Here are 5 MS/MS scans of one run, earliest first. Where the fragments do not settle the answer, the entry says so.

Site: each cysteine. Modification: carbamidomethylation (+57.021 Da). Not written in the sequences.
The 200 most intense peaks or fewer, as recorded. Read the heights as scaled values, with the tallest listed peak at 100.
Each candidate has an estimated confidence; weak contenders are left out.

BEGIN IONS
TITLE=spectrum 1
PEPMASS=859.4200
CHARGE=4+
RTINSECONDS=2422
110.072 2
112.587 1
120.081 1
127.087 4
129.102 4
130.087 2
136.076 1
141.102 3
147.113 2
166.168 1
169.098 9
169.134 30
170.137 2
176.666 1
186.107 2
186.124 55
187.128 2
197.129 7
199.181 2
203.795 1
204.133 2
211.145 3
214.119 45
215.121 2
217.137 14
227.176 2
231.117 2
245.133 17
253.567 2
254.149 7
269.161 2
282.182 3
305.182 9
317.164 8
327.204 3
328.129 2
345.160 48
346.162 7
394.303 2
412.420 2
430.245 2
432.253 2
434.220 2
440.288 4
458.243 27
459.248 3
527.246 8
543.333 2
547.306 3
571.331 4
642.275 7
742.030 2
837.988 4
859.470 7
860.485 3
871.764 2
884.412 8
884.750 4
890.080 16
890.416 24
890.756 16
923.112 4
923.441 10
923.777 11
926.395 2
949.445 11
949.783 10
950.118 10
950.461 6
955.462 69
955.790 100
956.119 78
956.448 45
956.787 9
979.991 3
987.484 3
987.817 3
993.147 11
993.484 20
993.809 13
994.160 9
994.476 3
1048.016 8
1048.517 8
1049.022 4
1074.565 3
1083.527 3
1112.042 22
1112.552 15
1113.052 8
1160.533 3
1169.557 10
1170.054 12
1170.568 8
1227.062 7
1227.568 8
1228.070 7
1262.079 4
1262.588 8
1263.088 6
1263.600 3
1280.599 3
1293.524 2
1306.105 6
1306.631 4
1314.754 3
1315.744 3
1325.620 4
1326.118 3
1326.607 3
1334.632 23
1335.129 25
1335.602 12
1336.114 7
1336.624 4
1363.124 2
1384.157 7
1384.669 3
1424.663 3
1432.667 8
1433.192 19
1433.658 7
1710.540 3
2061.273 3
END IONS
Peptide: NVMLLPVGSADDGAHSQN(deam)EKLNRYNYIEGTK
Confidence: 35%
Lower-ranked matches: NVMLLPVGSADDGAHSQNEKLN(deam)RYNYIEGTK 35%; NVMLLPVGSADDGAHSQ(deam)NEKLNRYNYIEGTK 20%; NVMLLPVGSADDGAHSQNEKLNRYN(deam)YIEGTK 5%
Protein match: Cytosolic non-specific dipeptidase (CNDP2, Q96KP4) | Protein positions: 431-461
Assigned peaks, taking the likeliest candidate:
  110.072 Imm-H
  129.102 y1-H2O+
  130.087 y1-NH3+
  136.076 Imm-Y
  147.113 y1+
  169.134 internal PV-CO
  170.137 internal PV-CO isotope
  186.124 a2+
  187.128 a2+ isotope
  197.129 internal PV
  199.181 internal LL-CO
  211.145 internal LP
  214.119 b2+
  215.121 b2+ isotope
  217.137 internal ML-CO
  227.176 internal LL
  231.117 internal VM
  245.133 internal ML
  254.149 internal PVG
  305.182 y3+
  317.164 a3+
  328.129 b3-NH3+
  345.160 b3+
  346.162 b3+ isotope
  434.220 y4+
  458.243 b4+
  459.248 b4+ isotope
  527.246 internal PVGSAD
  543.333 a5+
  547.306 y5+
  571.331 b5+
  890.080 y24+++
  890.416 y24+++ isotope
  890.756 y24+++ 2nd isotope
  923.112 y25+++
  923.441 y25+++ isotope
  923.777 y25+++ 2nd isotope
  955.462 y26+++
  955.790 y26+++ isotope
  956.119 y26+++ 2nd isotope
  956.448 y26+++ 3rd isotope
  987.484 y8+
  993.147 y27+++
  993.484 y27+++ isotope
  993.809 y27+++ 2nd isotope
  1048.016 y17++
  1048.517 y17++ isotope
  1049.022 y17++ 2nd isotope
  1083.527 y18++
  1112.042 y19++
  1112.552 y19++ isotope
  1113.052 y19++ 2nd isotope
  1160.533 y20-H2O++
  1169.557 y20++
  1170.054 y20++ isotope
  1227.062 y21++
  1227.568 y21++ isotope
  1228.070 y21++ 2nd isotope
  1262.588 y22++
  1263.088 y22++ isotope
  1263.600 y22++ 2nd isotope
  1306.105 y23++
  1325.620 y24-H2O++
  1326.118 y24-H2O++ isotope
  1334.632 y24++
  1335.129 y24++ isotope
  1384.157 y25++
  1384.669 y25++ isotope
  1432.667 y26++

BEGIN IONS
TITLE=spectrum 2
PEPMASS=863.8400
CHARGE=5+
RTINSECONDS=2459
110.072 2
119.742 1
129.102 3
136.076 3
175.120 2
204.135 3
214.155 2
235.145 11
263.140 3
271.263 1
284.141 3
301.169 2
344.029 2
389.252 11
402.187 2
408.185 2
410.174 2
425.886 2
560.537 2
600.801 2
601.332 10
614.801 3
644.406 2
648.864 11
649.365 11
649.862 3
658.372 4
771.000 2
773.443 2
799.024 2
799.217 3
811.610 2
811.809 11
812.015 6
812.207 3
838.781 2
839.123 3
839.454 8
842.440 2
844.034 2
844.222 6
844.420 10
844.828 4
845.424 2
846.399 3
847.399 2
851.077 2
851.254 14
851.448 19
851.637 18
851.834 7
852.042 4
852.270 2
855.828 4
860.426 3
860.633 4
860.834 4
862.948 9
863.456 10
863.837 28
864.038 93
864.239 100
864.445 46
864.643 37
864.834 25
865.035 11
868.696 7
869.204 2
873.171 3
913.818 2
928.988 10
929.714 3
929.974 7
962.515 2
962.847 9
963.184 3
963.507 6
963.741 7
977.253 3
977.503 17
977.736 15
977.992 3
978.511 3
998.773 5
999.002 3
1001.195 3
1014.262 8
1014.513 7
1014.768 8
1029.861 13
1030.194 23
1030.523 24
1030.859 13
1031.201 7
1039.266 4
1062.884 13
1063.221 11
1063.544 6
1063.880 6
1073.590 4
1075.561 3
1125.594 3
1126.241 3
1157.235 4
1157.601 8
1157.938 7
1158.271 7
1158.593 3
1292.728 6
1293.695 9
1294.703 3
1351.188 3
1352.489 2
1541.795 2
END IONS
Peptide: VYM(ox)GHGGKPWVSDFSHPHYLAGRRAMKTVFGVEPDLTR
Confidence: 85%
Lower-ranked matches: something else 15%
Elemental formula: C195H292N56O52S2 | Calculated monoisotopic mass: 4314.1368 Da | Protein match: Cytosolic non-specific dipeptidase (CNDP2, Q96KP4) | Protein positions: 376-413 | Residues whose order the peaks leave open: V1-Y2, G4-K8, P9-W10, S12-D13, F14-H16, P17-E33, P34-D35, L36-T37
Assigned peaks:
  110.072 Imm-H
  136.076 Imm-Y
  175.120 y1+
  235.145 a2+
  263.140 b2+
  301.169 y5++
  389.252 y3+
  410.174 b3+
  601.332 y5+
  614.801 b11++
  838.781 y22+++
  846.399 b8+
  847.399 b8+ isotope
  851.448 y15-H2O++
  860.426 p-NH3^5
  860.633 p-NH3^5 isotope
  860.834 p-NH3^5 2nd isotope
  863.837 p^5
  864.038 p^5 isotope
  864.239 p^5 2nd isotope
  864.445 p^5 3rd isotope
  962.515 y25+++
  1029.861 y27+++
  1030.194 y27+++ isotope
  1030.523 y27+++ 2nd isotope
  1030.859 y27+++ 3rd isotope
  1062.884 y28+++
  1063.221 y28+++ isotope

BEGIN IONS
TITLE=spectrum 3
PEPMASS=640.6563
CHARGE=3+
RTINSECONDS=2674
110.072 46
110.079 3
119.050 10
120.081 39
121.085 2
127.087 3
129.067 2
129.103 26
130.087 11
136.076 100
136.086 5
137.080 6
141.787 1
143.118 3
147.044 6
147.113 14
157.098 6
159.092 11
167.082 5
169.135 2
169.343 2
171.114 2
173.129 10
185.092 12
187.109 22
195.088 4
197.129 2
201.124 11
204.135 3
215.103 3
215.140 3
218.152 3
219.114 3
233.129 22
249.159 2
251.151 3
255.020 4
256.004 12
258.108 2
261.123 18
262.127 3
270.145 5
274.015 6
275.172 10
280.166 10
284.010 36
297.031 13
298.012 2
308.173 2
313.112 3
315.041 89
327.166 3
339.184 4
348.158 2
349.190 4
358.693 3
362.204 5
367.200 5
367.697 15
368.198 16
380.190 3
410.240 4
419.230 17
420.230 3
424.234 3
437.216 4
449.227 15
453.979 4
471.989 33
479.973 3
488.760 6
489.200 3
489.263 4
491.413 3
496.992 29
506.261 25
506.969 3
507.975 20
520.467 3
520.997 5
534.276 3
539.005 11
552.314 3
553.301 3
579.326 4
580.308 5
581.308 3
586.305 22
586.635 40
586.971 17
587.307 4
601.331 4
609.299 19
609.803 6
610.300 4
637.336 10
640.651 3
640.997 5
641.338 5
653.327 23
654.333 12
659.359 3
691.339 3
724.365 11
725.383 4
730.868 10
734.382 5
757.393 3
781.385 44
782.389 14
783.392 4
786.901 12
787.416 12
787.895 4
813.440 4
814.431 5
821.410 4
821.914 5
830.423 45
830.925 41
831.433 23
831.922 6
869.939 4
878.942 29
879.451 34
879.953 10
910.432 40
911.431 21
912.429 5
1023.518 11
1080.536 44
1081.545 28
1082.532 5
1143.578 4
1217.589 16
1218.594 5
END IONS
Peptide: (ac)-YPSLSLHGIEGAFSGSGAK
Confidence: 99%
Elemental formula: C86H130N22O28 | Calculated monoisotopic mass: 1918.9425 Da | Protein match: Cytosolic non-specific dipeptidase (CNDP2, Q96KP4) | Protein positions: 311-329 | Residues whose order the peaks leave open: Y1-L6
Assigned peaks:
  110.072 Imm-H
  120.081 Imm-F
  121.085 Imm-F isotope
  129.067 internal GA
  129.103 y1-H2O+
  130.087 y1-NH3+
  136.076 Imm-Y
  137.080 Imm-Y isotope
  143.118 internal GI-CO
  147.113 y1+
  157.098 internal PS-CO
  167.082 internal PS-H2O
  171.114 internal GI
  185.092 internal PS
  195.088 internal HG
  201.124 y2-NH3+
  218.152 y2+
  219.114 internal AF
  251.151 internal LH
  258.108 internal EGA
  275.172 y3+
  308.173 internal LHG
  327.166 y7++
  362.204 y4+
  419.230 y5+
  420.230 y5+ isotope
  437.216 internal HGIE
  449.227 b8++
  506.261 y6+
  609.299 y13++
  609.803 y13++ isotope
  610.300 y13++ 2nd isotope
  653.327 y7+
  654.333 y7+ isotope
  724.365 y8+
  757.393 y16-NH3++
  781.385 y9+
  782.389 y9+ isotope
  783.392 y9+ 2nd isotope
  910.432 y10+
  911.431 y10+ isotope
  912.429 y10+ 2nd isotope
  1023.518 y11+
  1080.536 y12+
  1081.545 y12+ isotope
  1217.589 y13+
  1218.594 y13+ isotope

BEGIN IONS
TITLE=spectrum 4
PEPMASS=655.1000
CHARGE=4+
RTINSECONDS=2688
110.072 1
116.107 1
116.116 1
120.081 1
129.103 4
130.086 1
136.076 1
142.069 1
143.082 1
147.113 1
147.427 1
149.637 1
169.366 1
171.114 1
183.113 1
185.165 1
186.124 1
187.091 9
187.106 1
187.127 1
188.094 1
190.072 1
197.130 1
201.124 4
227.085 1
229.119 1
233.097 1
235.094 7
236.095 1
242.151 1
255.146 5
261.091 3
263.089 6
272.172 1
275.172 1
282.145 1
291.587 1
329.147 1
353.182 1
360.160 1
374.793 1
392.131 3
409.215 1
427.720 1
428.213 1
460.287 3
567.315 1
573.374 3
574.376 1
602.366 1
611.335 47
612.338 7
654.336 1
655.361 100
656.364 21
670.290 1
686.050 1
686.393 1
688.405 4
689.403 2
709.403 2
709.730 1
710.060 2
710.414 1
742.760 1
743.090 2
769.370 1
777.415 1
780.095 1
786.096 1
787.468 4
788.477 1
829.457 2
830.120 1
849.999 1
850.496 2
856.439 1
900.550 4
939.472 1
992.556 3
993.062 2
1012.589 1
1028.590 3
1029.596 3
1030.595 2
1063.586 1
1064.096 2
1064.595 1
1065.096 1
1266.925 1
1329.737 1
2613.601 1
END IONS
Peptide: MMEVAAADVKQLGGSVELVDIGKQK as its M+1 isotope
Confidence: 90%
Elemental formula: C112H194N30O37S2 | Calculated monoisotopic mass: 2615.3663 Da | Protein match: Cytosolic non-specific dipeptidase (CNDP2, Q96KP4) | Protein positions: 44-68 | Residues whose order the peaks leave open: A7-V9, K10-L12, G13-V16, G22-K23
Assigned peaks:
  129.103 y1-H2O+
  130.086 y1-NH3+
  147.113 y1+
  235.094 a2+
  236.095 a2+ isotope
  242.151 internal VAA
  263.089 b2+
  275.172 y2+
  329.147 internal AAAD
  360.160 internal MEV
  392.131 b3+
  460.287 y4+
  573.374 y5+
  574.376 y5+ isotope
  688.405 y6+
  689.403 y6+ isotope
  709.403 y21+++
  787.468 y7+
  788.477 y7+ isotope
  849.999 y16++
  850.496 y16++ isotope
  900.550 y8+
  992.556 y19++
  993.062 y19++ isotope
  1029.596 y9+
  1030.595 y9+ isotope
  1063.586 y21++
  1064.096 y21++ isotope
  1064.595 y21++ 2nd isotope
  1065.096 y21++ 3rd isotope
  1329.737 y13+

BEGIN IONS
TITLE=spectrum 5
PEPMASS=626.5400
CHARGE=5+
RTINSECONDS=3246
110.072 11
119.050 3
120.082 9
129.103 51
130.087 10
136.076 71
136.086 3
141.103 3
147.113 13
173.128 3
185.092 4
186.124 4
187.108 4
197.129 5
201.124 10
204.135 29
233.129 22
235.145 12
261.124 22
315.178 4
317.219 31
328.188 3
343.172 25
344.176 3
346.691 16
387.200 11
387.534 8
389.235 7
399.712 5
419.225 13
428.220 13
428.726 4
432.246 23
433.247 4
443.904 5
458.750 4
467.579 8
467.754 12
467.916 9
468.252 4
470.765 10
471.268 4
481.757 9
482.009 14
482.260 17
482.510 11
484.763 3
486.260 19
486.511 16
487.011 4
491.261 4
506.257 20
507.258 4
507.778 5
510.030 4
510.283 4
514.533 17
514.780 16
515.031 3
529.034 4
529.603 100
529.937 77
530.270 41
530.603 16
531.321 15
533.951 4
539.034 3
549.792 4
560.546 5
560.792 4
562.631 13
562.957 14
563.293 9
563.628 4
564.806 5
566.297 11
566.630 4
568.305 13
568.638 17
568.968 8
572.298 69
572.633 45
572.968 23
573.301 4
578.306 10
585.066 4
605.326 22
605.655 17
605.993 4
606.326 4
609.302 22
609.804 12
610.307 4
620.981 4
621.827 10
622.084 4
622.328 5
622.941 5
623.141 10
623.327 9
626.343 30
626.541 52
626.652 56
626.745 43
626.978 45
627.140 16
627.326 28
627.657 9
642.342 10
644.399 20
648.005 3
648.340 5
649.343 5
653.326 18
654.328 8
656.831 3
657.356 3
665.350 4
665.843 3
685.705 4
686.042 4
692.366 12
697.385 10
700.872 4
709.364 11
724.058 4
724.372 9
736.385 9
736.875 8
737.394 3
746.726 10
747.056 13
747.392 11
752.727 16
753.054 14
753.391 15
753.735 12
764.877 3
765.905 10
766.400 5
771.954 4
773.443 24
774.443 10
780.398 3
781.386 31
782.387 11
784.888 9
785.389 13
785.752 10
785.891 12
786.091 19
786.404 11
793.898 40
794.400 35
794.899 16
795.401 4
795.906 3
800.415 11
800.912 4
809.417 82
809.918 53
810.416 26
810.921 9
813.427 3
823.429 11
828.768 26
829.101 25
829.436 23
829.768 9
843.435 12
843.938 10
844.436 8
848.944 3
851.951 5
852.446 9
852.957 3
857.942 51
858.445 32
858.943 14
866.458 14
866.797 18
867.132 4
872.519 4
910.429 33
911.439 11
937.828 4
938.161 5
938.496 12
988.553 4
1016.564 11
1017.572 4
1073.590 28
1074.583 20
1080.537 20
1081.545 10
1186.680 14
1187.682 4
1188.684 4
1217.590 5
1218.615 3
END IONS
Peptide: RGEIRRMMEVAAADVKQLGGSVELVDIGK as its M+1 isotope
Confidence: 85%
Lower-ranked matches: RGEIRRMMEVAAADVKQ(deam)LGGSVELVDIGK 5%
Elemental formula: C132H231N41O42S2 | Calculated monoisotopic mass: 3126.6642 Da | Protein match: Cytosolic non-specific dipeptidase (CNDP2, Q96KP4) | Protein positions: 38-66 | Residues whose order the peaks leave open: R1-E3, I4-E9, V10-A11, G20-S21
Assigned peaks, taking the likeliest candidate:
  129.103 y1-H2O+
  130.087 y1-NH3+
  147.113 y1+
  186.124 y2-H2O+
  187.108 y2-NH3+
  204.135 y2+
  315.178 a3+
  317.219 y3+
  328.188 internal LVD
  343.172 b3+
  344.176 b3+ isotope
  387.200 b9+++
  387.534 b9+++ isotope
  432.246 y4+
  433.247 y4+ isotope
  443.904 b11+++
  467.579 b12+++
  467.916 b12+++ isotope
  468.252 b12+++ 2nd isotope
  491.261 b13+++
  529.603 b14+++
  529.937 b14+++ isotope
  530.270 b14+++ 2nd isotope
  530.603 b14+++ 3rd isotope
  531.321 y5+
  562.631 b15+++
  605.326 b16+++
  605.655 b16+++ isotope
  605.993 b16+++ 2nd isotope
  606.326 b16+++ 3rd isotope
  622.941 p-NH3^5
  623.141 p-NH3^5 isotope
  626.343 p^5
  626.541 p^5 isotope
  626.745 p^5 2nd isotope
  644.399 y6+
  648.005 b17+++
  648.340 b17+++ isotope
  656.831 b11-NH3++
  665.350 b11++
  685.705 b18+++
  686.042 b18+++ isotope
  700.872 b12++
  736.385 b13++
  752.727 b21+++
  773.443 y7+
  774.443 y7+ isotope
  784.888 b14-H2O++
  785.389 b14-NH3++
  785.752 b22+++
  785.891 b14-NH3++ isotope
  786.091 b22+++ isotope
  793.898 b14++
  794.400 b14++ isotope
  794.899 b14++ 2nd isotope
  795.401 b14++ 3rd isotope
  828.768 b23+++
  829.101 b23+++ isotope
  829.436 b23+++ 2nd isotope
  829.768 b23+++ 3rd isotope
  843.435 b15++
  843.938 b15++ isotope
  844.436 b15++ 2nd isotope
  866.458 b24+++
  866.797 b24+++ isotope
  867.132 b24+++ 2nd isotope
  872.519 y8+
  937.828 b26+++
  938.161 b26+++ isotope
  938.496 b26+++ 2nd isotope
  1016.564 y10+
  1017.572 y10+ isotope
  1073.590 y11+
  1186.680 y12+
  1187.682 y12+ isotope
  1188.684 y12+ 2nd isotope

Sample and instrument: The sample under study is from Homo sapiens. The enzyme used for digestion was trypsin. Fragmentation was carried out by HCD.